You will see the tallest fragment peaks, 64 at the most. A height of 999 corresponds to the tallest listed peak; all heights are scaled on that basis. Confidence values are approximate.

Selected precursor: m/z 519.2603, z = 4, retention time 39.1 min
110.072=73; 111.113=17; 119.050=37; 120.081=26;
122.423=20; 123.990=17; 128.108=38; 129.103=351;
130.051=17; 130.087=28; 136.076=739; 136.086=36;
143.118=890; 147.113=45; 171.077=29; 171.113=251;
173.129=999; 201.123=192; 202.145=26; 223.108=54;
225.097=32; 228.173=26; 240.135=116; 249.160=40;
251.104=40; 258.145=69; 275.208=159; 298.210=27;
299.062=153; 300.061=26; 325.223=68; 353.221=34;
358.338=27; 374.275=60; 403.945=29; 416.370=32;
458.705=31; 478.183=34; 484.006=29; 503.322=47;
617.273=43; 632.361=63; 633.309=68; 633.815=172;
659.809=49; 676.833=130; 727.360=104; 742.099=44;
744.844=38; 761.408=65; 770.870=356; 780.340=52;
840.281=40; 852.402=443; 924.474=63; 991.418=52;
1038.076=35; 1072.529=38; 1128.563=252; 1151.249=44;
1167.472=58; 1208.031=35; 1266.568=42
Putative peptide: GLSLYSTSHGFYEEEVKK, probability 0.99
PTMs: none | Elemental formula: C94H140N22O31 | Theoretical neutral mass: 2073.0055 Da | Bond coverage: 15 of 17
Labelled peaks:
- 110.072: imm H
- 120.081: imm F
- 129.103: y1-H2O
- 130.087: y1-NH3
- 136.076: imm Y
- 143.118: a2
- 147.113: y1
- 171.113: b2
- 173.129: LS-CO internal
- 201.123: LS internal
- 223.108: YS-CO internal
- 225.097: SH internal
- 228.173: VK internal
- 240.135: b3-H2O
- 251.104: YS internal
- 258.145: b3
- 275.208: y2
- 353.221: b4-H2O
- 374.275: y3
- 503.322: y4
- 632.361: y5
- 633.309: y10²⁺
- 676.833: y11²⁺
- 727.360: y12²⁺
- 761.408: y6
- 770.870: y13²⁺
- 852.402: y14²⁺
- 924.474: y7
- 1128.563: y9

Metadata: This sample is of Homo sapiens origin. Peptides were fragmented with HCD.